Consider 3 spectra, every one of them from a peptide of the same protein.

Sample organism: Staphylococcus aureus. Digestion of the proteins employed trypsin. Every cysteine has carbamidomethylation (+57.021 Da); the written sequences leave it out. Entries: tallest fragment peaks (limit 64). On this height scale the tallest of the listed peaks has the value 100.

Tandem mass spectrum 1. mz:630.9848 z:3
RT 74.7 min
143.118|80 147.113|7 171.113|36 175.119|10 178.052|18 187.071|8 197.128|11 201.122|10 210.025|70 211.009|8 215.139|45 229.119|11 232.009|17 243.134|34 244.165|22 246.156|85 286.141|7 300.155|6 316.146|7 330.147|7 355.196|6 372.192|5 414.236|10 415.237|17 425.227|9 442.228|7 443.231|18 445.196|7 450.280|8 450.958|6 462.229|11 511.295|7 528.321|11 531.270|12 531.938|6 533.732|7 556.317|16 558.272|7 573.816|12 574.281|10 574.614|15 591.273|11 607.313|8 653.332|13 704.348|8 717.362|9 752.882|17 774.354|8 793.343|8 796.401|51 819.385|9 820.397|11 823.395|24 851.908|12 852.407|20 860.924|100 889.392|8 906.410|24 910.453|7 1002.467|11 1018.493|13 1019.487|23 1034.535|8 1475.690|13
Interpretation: AVESAQKRVEGNNFDAR (confidence 0.99)
Fragment assignments:
a2: 143.118
b2: 171.113
y1: 175.119
int(EG): 187.071
int(VE-CO): 201.122
int(VE): 229.119
y2: 246.156
int(VEG): 286.141
b3: 300.155
y14+++: 531.270
y15+++: 574.281
y15+++ M+1: 574.614
y11++: 653.332
y12++: 717.362
y13++: 752.882
y14++: 796.401
b15++: 823.395
y15-H2O++: 851.908
y15-NH3++: 852.407
y15++: 860.924
y16++: 910.453

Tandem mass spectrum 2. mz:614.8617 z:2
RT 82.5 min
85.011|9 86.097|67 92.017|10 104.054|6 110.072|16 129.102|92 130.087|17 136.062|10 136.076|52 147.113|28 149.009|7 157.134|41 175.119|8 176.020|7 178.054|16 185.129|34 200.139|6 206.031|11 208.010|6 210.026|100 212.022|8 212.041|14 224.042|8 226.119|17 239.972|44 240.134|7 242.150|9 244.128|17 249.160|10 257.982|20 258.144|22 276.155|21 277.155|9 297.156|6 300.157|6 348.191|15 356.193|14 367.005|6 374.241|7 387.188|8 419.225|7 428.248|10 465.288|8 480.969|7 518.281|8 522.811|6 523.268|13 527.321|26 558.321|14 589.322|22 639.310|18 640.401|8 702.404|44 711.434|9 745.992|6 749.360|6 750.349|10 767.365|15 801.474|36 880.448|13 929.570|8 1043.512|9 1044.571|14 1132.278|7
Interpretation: LADKVIALEEK (confidence 0.99)
Fragment assignments:
immonium L/I: 86.097
y1-H2O: 129.102
y1-NH3: 130.087
y1: 147.113
a2: 157.134
b2: 185.129
y2-H2O: 258.144
y2: 276.155
b3: 300.157
y3-H2O: 387.188
b4: 428.248
y8++: 465.288
y4: 518.281
b5: 527.321
y10++: 558.321
y5: 589.322
b6: 640.401
y6: 702.404
b7: 711.434
y7: 801.474
y8: 929.570
Probably mixed in: ALYLQGYNSAK, 2+, precursor 614.32. Ions: b3 348.191, y4 419.225, y6 639.310, y7 767.365, y8 880.448, y9 1043.512

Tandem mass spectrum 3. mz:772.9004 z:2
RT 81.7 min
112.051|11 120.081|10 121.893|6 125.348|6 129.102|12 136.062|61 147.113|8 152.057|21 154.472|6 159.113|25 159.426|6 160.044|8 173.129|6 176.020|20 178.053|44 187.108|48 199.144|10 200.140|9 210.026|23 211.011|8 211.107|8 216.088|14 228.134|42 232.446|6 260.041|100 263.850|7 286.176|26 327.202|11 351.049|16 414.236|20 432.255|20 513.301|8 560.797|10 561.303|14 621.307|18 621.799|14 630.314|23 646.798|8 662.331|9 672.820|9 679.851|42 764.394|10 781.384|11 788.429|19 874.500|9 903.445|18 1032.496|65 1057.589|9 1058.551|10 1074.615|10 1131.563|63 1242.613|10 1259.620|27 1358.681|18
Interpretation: SVVQVEDNIEREK (confidence 0.99)
Fragment assignments:
y1-H2O: 129.102
y1: 147.113
a2: 159.113
b2: 187.108
int(VV): 199.144
int(VQ-CO): 200.140
int(VQ): 228.134
b3: 286.176
int(VVQ): 327.202
b4: 414.236
y3: 432.255
b5: 513.301
y4: 561.303
y10-H2O++: 621.307
y10-NH3++: 621.799
y10++: 630.314
y11++: 679.851
prec-NH3++: 764.394
y6: 788.429
y7: 903.445
y8: 1032.496
y9: 1131.563
y10-NH3: 1242.613
y10: 1259.620
y11: 1358.681

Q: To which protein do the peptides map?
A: Protein translocase subunit SecA 1 (secA1, Q99VM2).

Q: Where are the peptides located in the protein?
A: LADKVIALEEK (21-31), AVESAQKRVEGNNFDAR (583-599), SVVQVEDNIEREK (781-793).

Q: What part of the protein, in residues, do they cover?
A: Of 843 residues, they cover 41 (5%).